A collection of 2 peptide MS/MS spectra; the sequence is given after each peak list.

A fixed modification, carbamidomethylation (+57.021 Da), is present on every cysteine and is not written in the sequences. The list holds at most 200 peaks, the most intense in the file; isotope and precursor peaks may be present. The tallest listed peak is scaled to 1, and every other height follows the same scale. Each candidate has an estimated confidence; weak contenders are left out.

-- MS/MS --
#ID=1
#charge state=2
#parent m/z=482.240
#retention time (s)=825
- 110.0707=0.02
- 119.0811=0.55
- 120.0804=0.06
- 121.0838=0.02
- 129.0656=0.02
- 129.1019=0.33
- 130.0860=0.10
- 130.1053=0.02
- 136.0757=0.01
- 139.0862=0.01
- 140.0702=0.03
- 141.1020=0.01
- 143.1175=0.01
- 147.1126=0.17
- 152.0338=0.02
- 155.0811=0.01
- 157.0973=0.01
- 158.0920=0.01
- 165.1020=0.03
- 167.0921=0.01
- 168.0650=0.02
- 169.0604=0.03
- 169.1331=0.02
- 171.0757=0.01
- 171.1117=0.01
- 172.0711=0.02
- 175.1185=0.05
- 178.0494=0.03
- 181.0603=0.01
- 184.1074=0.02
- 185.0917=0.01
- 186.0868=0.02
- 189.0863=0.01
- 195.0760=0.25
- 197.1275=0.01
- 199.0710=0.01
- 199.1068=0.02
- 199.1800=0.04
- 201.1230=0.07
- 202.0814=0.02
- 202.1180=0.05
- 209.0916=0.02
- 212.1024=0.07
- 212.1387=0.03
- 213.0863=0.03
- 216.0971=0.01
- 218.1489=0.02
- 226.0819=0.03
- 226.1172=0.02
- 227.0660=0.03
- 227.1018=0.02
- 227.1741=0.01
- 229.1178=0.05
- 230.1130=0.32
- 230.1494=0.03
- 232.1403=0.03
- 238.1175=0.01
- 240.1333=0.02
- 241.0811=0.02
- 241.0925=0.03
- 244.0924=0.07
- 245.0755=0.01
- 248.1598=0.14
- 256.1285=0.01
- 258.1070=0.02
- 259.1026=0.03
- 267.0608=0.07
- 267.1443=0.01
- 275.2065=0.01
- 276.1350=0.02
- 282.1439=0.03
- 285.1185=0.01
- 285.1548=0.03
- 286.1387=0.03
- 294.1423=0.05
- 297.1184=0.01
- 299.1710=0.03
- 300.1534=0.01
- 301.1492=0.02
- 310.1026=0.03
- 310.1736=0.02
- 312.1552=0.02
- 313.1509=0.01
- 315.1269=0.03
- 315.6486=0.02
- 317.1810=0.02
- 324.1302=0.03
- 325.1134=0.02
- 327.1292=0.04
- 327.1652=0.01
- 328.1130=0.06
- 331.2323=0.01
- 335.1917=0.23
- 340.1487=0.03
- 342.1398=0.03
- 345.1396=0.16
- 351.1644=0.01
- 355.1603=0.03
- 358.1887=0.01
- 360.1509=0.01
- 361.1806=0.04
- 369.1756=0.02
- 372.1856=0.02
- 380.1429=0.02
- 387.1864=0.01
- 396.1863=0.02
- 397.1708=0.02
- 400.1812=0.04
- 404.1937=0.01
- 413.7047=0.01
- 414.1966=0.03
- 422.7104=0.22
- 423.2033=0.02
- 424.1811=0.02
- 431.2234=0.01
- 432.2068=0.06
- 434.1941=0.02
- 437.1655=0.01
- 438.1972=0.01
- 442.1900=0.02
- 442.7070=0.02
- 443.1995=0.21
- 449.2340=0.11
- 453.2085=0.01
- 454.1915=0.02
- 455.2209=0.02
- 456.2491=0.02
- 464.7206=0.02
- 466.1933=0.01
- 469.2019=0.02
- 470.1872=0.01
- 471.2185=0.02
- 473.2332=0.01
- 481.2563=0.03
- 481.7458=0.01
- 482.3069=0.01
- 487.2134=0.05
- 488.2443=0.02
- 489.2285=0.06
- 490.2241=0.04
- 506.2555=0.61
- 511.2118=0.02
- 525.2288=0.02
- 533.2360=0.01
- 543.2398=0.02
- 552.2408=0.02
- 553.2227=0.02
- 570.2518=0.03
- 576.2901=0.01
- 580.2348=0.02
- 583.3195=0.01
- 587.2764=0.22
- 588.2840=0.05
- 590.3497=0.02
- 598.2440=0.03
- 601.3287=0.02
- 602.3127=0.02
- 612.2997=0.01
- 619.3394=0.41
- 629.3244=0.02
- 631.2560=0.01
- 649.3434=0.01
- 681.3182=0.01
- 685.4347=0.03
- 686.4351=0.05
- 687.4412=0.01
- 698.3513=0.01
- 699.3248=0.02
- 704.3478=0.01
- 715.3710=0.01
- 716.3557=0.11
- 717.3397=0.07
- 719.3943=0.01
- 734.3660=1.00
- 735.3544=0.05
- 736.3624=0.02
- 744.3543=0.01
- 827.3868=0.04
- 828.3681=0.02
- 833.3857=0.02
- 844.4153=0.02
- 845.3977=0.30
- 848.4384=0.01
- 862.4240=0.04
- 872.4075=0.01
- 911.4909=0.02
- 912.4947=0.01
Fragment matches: y1-H2O at 129.1019, y1-NH3 at 130.0860, y1-H2O+i at 130.1053, internal-LG-CO at 143.1175, y1 at 147.1126, internal-ST-H2O at 171.0757, internal-LG at 171.1117, internal-GN at 172.0711, internal-ST at 189.0863, internal-DL-CO at 201.1230, internal-NS at 202.0814, a2 at 202.1180, b2-H2O at 212.1024, b2-NH3 at 213.0863, internal-QD-CO at 216.0971, internal-DL at 229.1178, b2 at 230.1130, y2-H2O at 230.1494, internal-GNS-H2O at 241.0925, internal-QD at 244.0924, y2 at 248.1598, internal-GNS at 259.1026, internal-LGN at 285.1548, internal-DLG at 286.1387, y6(2+) at 310.1736, y3-H2O at 317.1810, b3-H2O at 327.1292, b3-NH3 at 328.1130, y3 at 335.1917, b3 at 345.1396, internal-GNST at 360.1509, internal-LGNS at 372.1856, internal-DLGN at 400.1812, internal-QDLG at 414.1966, y8-H2O(2+) at 422.7104, y8-NH3(2+) at 423.2033, y4-H2O at 431.2234, y4-NH3 at 432.2068, y4 at 449.2340, p-H2O(2+) at 473.2332, y5-H2O at 488.2443, y5-NH3 at 489.2285, y5 at 506.2555, y6-H2O at 601.3287, y6-NH3 at 602.3127, y6 at 619.3394, y7-H2O at 716.3557, y7-NH3 at 717.3397, y7 at 734.3660, y8-H2O at 844.4153, y8-NH3 at 845.3977, y8 at 862.4240
Interpretation: TQDLGNSTK - 0.99

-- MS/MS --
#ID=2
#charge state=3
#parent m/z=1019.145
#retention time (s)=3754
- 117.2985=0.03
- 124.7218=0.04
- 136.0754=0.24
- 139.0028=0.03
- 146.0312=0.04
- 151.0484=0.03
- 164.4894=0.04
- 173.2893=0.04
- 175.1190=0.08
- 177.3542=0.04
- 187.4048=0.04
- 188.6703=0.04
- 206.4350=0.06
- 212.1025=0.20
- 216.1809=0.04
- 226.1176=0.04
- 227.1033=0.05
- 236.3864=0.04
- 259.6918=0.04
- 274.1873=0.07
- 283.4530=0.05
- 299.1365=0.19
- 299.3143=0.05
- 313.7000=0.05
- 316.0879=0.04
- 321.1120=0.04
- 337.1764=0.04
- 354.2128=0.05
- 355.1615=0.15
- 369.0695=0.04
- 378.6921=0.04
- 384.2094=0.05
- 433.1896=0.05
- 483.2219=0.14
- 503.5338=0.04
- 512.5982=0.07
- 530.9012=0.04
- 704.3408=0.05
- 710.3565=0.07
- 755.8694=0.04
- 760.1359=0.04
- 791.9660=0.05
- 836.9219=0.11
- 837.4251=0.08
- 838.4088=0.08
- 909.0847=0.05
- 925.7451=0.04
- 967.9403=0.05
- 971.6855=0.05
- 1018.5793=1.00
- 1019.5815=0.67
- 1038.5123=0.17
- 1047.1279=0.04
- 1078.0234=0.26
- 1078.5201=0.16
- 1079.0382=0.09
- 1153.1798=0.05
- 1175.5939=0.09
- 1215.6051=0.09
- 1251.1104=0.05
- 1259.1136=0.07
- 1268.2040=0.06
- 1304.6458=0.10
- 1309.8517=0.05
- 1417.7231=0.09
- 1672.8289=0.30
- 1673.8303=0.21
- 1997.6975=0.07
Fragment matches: imm. Y at 136.0754, y1 at 175.1190, internal-PN at 212.1025, internal-QP at 226.1176, internal-PE at 227.1033, y2 at 274.1873, a2 at 299.1365, internal-PEQ at 355.1615, internal-PEQQ at 483.2219, y6 at 710.3565, y15(2+) at 836.9219, y15(2+)+i at 837.4251, y7 at 838.4088, y9 at 1038.5123, y19(2+) at 1078.0234, y19(2+)+i at 1078.5201, y10 at 1175.5939, y22(2+) at 1215.6051, y23(2+) at 1259.1136, y11 at 1304.6458, y12 at 1417.7231, y15 at 1672.8289, y15+i at 1673.8303
Interpretation: YYPNSFGAPEQQPSALEHSIQYSGEVR via the M+1 peak - 0.85

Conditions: Organism of origin: Homo sapiens. The sample: clinical group: histologically normal; time: adult; material: platelets; extract: SDS-PAGE gel protein fractionation; method: gel fractionation, LTQ Orbitrap Elite; fraction: 10. Peptides were fragmented with HCD.